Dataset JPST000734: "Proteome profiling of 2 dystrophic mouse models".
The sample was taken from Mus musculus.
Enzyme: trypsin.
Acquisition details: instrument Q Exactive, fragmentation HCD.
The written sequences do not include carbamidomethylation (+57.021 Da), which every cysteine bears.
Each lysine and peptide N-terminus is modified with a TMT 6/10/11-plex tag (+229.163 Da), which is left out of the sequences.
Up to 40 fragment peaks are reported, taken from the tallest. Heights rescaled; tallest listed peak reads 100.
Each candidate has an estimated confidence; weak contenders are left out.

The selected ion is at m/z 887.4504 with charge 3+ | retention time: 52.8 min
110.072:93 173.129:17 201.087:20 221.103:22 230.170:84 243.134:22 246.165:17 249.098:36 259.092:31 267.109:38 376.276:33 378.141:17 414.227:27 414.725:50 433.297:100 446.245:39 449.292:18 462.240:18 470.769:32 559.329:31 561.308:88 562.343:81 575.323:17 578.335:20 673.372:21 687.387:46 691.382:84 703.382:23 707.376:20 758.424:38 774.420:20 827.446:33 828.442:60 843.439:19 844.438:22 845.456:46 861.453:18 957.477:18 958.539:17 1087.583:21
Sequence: none found
Precursor neutral mass: 2659.329 Da